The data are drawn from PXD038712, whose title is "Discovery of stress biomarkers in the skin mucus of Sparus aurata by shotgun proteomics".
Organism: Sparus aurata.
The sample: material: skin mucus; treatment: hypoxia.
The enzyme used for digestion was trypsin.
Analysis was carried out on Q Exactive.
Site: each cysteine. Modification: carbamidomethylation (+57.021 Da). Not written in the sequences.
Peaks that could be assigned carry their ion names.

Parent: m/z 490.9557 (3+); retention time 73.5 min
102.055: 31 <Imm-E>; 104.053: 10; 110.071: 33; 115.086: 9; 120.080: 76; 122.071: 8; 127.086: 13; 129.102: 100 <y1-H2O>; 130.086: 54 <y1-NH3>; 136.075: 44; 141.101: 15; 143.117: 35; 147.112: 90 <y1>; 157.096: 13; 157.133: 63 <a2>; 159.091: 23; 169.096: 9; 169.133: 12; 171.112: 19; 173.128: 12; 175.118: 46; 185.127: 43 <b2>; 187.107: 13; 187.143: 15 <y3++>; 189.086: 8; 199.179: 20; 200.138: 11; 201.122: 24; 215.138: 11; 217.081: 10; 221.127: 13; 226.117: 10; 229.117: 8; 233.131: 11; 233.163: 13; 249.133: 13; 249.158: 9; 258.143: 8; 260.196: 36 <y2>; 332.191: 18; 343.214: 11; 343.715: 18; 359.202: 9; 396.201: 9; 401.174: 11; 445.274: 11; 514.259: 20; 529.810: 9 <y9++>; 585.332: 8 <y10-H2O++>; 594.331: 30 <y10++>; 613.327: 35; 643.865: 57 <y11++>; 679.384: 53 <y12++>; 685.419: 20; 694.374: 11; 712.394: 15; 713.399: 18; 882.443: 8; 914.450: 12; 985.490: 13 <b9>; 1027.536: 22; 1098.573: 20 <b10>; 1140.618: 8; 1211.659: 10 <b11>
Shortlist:
#1 LAVEETRGELLLK 99%
Formula: C65H115N17O21 | Theoretical neutral mass: 1469.8453 Da | Mass error: -0.0 ppm | Organism: Sparus aurata | Order not fixed by the main ion series: E5-E9
Likely interfering peptide: REDLVVAPAGVTLK (3+, m/z 489.96): 401.174 is b3, 514.259 is b4, 613.327 is b5, 685.419 is y7, 712.394 is b6